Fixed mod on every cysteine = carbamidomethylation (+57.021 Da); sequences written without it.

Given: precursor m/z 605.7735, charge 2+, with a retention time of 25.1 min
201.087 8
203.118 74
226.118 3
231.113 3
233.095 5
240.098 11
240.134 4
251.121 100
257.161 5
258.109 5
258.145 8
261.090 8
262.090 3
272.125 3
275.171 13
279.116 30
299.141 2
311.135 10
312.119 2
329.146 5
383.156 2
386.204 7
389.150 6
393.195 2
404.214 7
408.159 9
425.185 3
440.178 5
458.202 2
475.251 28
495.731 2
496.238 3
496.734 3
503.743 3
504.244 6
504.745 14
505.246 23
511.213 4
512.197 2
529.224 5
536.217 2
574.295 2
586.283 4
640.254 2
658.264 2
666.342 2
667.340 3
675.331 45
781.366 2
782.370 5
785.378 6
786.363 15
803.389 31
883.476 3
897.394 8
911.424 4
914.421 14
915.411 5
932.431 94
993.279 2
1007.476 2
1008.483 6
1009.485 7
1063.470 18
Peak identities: 275.171 [y2]; 404.214 [y3]; 475.251 [y4]; 675.331 [y6]; 803.389 [y7]; 932.431 [y8]; 1063.470 [y9]; 279.116 [b2]; 408.159 [b3]; 536.217 [b4]; 257.161 [y2-H2O]; 258.145 [y2-NH3]; 386.204 [y3-H2O]; 586.283 [y5-H2O]; 785.378 [y7-H2O]; 786.363 [y7-NH3]; 393.195 [y7-H2O++]; 914.421 [y8-H2O]; 915.411 [y8-NH3]; 458.202 [y8-NH3++]; 251.121 [a2]; 201.087 [internal AE]; 233.095 [internal ME-CO]; 240.098 [internal EQ-H2O]; 258.109 [internal EQ]; 261.090 [internal ME]; 272.125 [internal AEA]; 311.135 [internal EQA-H2O]; 329.146 [internal EQA]; 389.150 [internal MEQ]
Proposed peptide: FMEQAEAEQK, secure
Elemental formula: C51H79N13O19S; Theoretical neutral mass: 1209.5336 Da; Precursor error: -0.9 ppm; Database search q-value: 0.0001; From protein: ATP synthase subunit K, mitochondrial (CTHT_0036790, G0S7L8)

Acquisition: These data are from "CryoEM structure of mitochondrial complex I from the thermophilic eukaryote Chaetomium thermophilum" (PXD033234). The origin of the sample is Thermochaetoides thermophila. Sample details: material: purified mitochondrial complex I. Proteins were subjected to digestion with trypsin. Note that the data were acquired on Orbitrap Fusion Lumos with HCD fragmentation.